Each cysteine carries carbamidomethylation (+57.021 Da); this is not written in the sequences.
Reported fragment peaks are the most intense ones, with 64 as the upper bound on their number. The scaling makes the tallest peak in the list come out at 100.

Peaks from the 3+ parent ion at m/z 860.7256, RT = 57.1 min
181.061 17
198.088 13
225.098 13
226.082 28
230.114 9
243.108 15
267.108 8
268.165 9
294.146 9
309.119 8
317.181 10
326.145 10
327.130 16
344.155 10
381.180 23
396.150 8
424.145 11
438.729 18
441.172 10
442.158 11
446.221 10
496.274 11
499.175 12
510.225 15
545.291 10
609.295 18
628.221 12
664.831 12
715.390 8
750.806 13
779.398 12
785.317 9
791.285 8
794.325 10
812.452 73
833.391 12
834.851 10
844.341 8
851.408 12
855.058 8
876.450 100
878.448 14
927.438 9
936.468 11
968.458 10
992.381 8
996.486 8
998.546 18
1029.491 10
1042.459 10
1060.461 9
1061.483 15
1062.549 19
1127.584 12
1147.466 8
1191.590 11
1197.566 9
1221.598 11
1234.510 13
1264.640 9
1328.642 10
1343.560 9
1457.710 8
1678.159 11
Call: QNTDGEYAMLEHESVPGIVESM(ox)K
Probability correct: 99%
Runners-up: none close
Elemental formula: C108H170N28O41S2; Calculated monoisotopic mass: 2579.1520 Da; Bonds covered: 15 of 22; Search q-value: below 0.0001; Source protein: Isocitrate dehydrogenase (NAD(+)) 3 non-catalytic subunit gamma, isoform A (Idh3g, Q8MT18); Protein's organism: Drosophila melanogaster; Residues the ladder does not order: Q1-N2, G5-E6, Y7-A8, M9-L10, S14-V15, G17-I18, M22-K23
Annotated peaks:
b2-H2O 225.098
b2-NH3 226.082
b2 243.108
internal-EH 267.108
internal-PGI 268.165
y2 294.146
y3-CH4SO 317.181
b3-H2O 326.145
b3-NH3 327.130
b3 344.155
y3 381.180
internal-EHE 396.150
y8 2+ 438.729
b4-H2O 441.172
b4-NH3 442.158
y4-CH4SO 446.221
internal-PGIVE 496.274
b5-NH3 499.175
y4 510.225
y5-CH4SO 545.291
y5 609.295
b6-NH3 628.221
y12 2+ 664.831
b13-H2O 2+ 750.806
y7 779.398
b7-NH3 791.285
b14-H2O 2+ 794.325
y8-CH4SO 812.452
b15-NH3 2+ 844.341
y15 2+ 851.408
precursor-NH3 3+ 855.058
y8 876.450
y17-CH4SO 2+ 936.468
y17 2+ 968.458
b9-H2O 992.381
y10-CH4SO 998.546
y19-CH4SO 2+ 1029.491
y19 2+ 1061.483
y10 1062.549
y11 1191.590
b11-H2O 1234.510
y12 1328.642
y13 1457.710

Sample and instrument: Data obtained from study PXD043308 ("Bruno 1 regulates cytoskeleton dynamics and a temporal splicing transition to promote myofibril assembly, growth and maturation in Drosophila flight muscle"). Sample: Drosophila melanogaster. Experimental condition: material: flight muscle. Enzymatic digestion was performed using trypsin. Measured on Q Exactive HF (HCD).